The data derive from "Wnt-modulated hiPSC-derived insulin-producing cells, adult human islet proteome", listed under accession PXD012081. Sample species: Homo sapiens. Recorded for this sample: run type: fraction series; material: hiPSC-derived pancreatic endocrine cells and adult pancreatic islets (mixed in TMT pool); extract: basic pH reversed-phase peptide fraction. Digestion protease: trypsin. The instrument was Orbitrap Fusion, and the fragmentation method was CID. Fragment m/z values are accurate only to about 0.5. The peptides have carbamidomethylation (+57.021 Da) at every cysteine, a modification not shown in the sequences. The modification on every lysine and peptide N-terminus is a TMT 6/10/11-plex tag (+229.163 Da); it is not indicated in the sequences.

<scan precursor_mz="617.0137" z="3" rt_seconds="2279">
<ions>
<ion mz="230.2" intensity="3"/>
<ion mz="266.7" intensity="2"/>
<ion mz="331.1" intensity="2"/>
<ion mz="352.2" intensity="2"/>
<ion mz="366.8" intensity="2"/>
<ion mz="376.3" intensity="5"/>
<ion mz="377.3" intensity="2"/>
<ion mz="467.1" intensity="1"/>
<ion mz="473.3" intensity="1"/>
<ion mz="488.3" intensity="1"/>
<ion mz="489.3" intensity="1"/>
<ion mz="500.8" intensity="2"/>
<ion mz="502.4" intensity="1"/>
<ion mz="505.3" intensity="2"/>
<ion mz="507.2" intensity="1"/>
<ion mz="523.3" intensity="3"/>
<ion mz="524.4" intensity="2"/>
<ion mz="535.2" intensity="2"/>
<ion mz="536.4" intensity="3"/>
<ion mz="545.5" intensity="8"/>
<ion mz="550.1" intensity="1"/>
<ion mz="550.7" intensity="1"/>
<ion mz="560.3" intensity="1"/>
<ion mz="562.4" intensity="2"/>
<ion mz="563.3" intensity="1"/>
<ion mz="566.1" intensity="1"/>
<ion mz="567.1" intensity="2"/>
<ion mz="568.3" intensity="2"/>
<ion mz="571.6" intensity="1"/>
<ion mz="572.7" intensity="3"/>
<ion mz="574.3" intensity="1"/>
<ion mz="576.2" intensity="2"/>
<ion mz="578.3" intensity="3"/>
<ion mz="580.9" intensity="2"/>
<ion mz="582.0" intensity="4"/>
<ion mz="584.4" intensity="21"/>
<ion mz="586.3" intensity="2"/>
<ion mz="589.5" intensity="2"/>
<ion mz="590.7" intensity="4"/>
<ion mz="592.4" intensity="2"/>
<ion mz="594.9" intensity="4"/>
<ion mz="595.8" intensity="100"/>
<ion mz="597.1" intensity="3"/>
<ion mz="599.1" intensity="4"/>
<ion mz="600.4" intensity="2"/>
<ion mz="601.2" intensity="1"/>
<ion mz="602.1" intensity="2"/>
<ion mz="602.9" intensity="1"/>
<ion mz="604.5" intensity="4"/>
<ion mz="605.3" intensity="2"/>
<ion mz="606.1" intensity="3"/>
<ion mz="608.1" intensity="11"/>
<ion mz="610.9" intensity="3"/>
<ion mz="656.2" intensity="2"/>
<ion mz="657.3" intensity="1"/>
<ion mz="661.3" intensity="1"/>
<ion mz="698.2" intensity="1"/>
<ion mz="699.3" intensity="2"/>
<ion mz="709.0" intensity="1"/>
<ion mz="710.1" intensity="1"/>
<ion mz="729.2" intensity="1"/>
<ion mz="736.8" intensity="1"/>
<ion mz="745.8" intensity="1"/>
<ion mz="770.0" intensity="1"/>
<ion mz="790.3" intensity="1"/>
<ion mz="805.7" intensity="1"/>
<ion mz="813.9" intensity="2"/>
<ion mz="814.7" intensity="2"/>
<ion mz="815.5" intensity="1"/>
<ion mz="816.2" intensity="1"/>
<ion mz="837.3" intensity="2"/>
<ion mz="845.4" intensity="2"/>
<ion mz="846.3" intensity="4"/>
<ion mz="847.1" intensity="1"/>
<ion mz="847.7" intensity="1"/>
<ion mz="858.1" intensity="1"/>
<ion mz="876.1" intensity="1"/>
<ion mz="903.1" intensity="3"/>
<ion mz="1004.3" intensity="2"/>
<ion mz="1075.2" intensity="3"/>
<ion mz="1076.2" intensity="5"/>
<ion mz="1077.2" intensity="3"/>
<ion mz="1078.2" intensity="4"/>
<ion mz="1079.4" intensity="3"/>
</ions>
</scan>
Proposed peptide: EAVQLM[Oxidation]AEAEKR
Match probability: 0.75
Alternatives: HRETRQAYAMK (confidence 0.10)
More than one peptide fits the precursor and some of the fragments.
Peak assignments, taking the likeliest candidate: b9++ = 594.9, y8++ = 597.1